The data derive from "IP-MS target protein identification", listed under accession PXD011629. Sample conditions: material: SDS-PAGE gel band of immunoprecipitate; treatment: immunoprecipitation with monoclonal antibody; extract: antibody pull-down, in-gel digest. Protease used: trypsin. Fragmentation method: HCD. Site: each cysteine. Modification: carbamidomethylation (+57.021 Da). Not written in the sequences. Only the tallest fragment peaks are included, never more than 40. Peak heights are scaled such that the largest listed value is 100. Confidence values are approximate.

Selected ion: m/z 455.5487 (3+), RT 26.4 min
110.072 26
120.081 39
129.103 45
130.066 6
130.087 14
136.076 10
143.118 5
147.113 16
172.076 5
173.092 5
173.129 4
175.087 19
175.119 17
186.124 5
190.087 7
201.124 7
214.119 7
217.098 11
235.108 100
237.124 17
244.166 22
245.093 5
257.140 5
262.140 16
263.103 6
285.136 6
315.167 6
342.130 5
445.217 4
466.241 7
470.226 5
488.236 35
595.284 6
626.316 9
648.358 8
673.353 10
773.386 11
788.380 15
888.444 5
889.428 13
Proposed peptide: DFGGVTN[Deamidated]GKPEDK - firm, 99%
Modified residues: deamidation on N7
Chemical formula: C58H89N15O23
Calculated mass: 1363.6256 Da
Intensity explained: 64%
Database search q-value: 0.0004
Species: Homo sapiens
Precursor neutral mass: 1363.624 Da
Order taken from the database: D1-F2, G3-V5, G8-K9, P10-E11
Explained peaks:
ion	m/z
immonium F	120.081
y1-H2O	129.103
y1-NH3	130.087
y1	147.113
internal-VT-CO	173.129
internal-GK	186.124
internal-VT	201.124
internal-GGV	214.119
a2	235.108
b2-H2O	245.093
y2	262.140
b2	263.103
internal-GGVT	315.167
internal-PED	342.130
y8 2+	445.217
y4-H2O	470.226
y4	488.236
y6	673.353
y7	788.380
y8	889.428